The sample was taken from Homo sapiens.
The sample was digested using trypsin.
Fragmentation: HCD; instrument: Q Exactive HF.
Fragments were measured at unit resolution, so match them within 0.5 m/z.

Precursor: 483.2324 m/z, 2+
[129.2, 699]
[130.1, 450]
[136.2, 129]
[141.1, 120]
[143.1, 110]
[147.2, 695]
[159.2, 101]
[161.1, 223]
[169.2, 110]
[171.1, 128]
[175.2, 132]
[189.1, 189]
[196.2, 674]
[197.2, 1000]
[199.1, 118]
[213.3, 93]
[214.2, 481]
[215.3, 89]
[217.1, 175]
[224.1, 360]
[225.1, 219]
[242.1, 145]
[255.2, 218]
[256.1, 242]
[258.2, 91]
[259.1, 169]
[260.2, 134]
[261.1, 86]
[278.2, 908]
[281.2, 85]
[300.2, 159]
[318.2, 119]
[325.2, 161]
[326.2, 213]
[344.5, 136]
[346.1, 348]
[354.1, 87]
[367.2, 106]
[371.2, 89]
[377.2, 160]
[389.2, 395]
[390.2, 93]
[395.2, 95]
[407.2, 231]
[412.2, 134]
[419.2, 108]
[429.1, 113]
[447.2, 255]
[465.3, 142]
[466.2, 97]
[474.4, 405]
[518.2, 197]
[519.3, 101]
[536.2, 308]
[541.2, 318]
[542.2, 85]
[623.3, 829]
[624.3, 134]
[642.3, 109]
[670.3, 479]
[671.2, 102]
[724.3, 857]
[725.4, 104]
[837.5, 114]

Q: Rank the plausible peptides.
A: QLTSEEMK
Match confidence: secure

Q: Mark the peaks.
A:
- y1, 147.2
- y2, 278.2
- y3, 407.2
- y4, 536.2
- y5, 623.3
- y6, 724.3
- y7, 837.5
- y7(2+), 419.2
- b2, 242.1
- y1-H2O, 129.2
- y4-H2O, 518.2
- b2-H2O, 224.1
- b3-H2O, 325.2
- b3-NH3, 326.2
- b4-H2O, 412.2
- b6-H2O, 670.3
- a2, 214.2
- p-H2O(2+), 474.4
- y5 M+1, 624.3
- b6-H2O M+1, 671.2
- y6 M+1, 725.4